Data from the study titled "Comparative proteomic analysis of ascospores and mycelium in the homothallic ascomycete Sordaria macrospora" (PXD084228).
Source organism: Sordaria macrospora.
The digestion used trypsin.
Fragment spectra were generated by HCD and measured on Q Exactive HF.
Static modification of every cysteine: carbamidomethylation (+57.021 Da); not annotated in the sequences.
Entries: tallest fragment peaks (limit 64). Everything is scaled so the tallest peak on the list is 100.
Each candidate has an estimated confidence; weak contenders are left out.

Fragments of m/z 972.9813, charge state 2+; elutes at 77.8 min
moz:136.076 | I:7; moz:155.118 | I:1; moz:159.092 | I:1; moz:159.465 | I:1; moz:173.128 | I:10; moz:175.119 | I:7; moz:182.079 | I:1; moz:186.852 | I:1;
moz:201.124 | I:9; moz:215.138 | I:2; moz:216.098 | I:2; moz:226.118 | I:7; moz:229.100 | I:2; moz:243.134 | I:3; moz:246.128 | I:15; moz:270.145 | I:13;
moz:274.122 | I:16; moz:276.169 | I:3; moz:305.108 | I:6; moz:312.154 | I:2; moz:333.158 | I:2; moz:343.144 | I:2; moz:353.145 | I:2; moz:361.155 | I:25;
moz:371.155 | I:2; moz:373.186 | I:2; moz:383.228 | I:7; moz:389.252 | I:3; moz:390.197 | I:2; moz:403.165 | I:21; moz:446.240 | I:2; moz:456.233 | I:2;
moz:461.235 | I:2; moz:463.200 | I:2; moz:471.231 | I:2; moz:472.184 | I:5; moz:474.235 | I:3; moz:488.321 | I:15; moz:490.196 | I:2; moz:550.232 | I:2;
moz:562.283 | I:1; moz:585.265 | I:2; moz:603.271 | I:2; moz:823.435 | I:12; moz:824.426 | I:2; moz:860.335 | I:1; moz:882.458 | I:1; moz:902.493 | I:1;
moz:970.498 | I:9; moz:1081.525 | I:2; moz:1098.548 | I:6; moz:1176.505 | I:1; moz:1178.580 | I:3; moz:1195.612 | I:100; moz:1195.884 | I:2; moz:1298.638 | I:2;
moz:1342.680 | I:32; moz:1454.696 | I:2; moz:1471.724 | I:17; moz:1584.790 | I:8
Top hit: SLCLEFPQFGYDVLTR - 99%
Modifications: only the fixed ones
Theoretical neutral mass: 1943.9451 Da
Mass error: +1.5 ppm
Intensity explained: 84%
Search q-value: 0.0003
Organism: Sordaria macrospora
Observed mass: 1943.948 Da
Assignments: 136.076 is imm(Y), 173.128 is a2+, 175.119 is y1+, 201.124 is b2+, 215.138 is internal LT, 226.118 is internal PQ, 243.134 is internal LE, 246.128 is internal LC-CO, 274.122 is internal LC, 276.169 is y2+, 333.158 is a3+, 343.144 is b3-H2O+, 361.155 is b3+, 373.186 is internal FPQ, 389.252 is y3+, 403.165 is internal CLE, 446.240 is a4+, 456.233 is b4-H2O+, 474.235 is b4+, 488.321 is y4+, 550.232 is internal CLEF, 585.265 is b5-H2O+, 603.271 is b5+, 823.435 is y7+, 970.498 is y8+, 1081.525 is y9-NH3+, 1098.548 is y9+, 1178.580 is y10-NH3+, 1195.612 is y10+, 1342.680 is y11+, 1454.696 is y12-NH3+, 1471.724 is y12+, 1584.790 is y13+